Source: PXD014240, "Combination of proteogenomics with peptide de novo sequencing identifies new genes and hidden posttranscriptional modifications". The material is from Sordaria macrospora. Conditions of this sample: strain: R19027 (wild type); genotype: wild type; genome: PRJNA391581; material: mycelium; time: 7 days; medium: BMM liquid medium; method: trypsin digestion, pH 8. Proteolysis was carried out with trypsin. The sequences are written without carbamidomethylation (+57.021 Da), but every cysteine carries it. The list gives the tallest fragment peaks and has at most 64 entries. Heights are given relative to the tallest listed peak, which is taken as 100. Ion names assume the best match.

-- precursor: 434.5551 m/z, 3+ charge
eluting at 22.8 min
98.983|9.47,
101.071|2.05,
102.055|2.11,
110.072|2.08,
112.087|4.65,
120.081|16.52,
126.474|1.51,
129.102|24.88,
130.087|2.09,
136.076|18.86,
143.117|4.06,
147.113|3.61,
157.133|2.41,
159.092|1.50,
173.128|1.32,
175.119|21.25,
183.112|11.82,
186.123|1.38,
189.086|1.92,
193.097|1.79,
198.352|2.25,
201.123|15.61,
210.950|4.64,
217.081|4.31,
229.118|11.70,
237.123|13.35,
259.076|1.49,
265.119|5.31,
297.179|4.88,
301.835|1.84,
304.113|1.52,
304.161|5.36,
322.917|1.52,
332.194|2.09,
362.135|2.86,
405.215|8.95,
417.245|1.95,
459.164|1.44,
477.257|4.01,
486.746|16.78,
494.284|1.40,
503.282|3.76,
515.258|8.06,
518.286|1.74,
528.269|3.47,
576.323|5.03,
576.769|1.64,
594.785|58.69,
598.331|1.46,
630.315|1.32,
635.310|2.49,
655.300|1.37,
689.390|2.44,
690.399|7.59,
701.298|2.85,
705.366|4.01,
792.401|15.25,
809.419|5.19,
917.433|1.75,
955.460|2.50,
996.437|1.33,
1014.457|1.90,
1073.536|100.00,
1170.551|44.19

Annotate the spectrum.
y1 +R 175.119; y3 +YR 494.284; y4++ +V 297.179; y6 +SE 809.419; y6++ 405.215; y7++ +Y 486.746; y8 +T 1073.536; y9++ +D 594.785; b2 +LD 229.118; y3-NH3 477.257; y4-NH3 576.323; y5-NH3 705.366; y6-NH3 792.401; y7-NH3 955.460; y8-H2O++ 528.269; y9-H2O 1170.551; a2 201.123; DT-CO internal 189.086; DT internal 217.081; TY-CO internal 237.123; TY internal 265.119; immonium E 102.055; immonium R-NH3 112.087; immonium Y 136.076

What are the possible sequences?
LDTYSEVYRR [near certain, 99%]

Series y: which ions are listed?
y1, y3, y4, y6, y7, y8 and y9.

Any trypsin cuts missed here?
1 in total, after R9.

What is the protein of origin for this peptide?
40S ribosomal protein S7 (SMACR_06672, A0A8S8ZP33), residues 176 to 185.

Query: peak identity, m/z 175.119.
At m/z 175.119 the ion is y1, which denotes the last residue (R), charge 1+.